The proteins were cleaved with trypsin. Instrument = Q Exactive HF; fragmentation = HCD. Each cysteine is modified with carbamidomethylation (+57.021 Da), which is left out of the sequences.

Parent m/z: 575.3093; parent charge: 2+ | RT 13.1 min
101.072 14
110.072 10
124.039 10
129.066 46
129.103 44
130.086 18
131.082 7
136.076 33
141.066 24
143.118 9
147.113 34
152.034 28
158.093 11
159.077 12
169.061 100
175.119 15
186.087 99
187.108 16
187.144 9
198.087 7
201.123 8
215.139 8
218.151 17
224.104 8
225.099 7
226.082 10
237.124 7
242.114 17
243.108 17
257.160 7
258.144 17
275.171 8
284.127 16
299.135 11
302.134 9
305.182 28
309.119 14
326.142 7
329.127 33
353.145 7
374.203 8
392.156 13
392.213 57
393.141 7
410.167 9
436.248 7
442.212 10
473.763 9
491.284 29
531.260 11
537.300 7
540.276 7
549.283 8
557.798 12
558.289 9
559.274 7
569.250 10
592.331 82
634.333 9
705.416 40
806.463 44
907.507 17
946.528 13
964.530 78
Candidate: GQGTTITVSSAK
How sure: about even, 50%
Alternative assignments: GQGTTLTVSSAK [about even, 50%]
The sequence fits with Ile and with Leu.
Measured neutral mass: 1148.604 Da
Marked peaks, taking the likeliest candidate:
m/z 147.113: y_1
m/z 218.151: y_2
m/z 305.182: y_3
m/z 392.213: y_4
m/z 491.284: y_5
m/z 592.331: y_6
m/z 705.416: y_7
m/z 806.463: y_8
m/z 907.507: y_9
m/z 964.530: y_10
m/z 186.087: b_2
m/z 243.108: b_3
m/z 558.289: b_6
m/z 129.103: y_1-18
m/z 130.086: y_1-17
m/z 201.123: y_2-17
m/z 374.203: y_4-18
m/z 946.528: y_10-18
m/z 473.763: y_10-18^2
m/z 169.061: b_2-17
m/z 225.099: b_3-18
m/z 226.082: b_3-17
m/z 326.142: b_4-18
m/z 540.276: b_6-18
m/z 158.093: a_2
m/z 131.082: internal GT-28
m/z 141.066: internal GT-18
m/z 159.077: internal GT
m/z 187.108: internal VS
m/z 187.144: internal TI-28
m/z 215.139: internal TI
m/z 101.072: imm. Q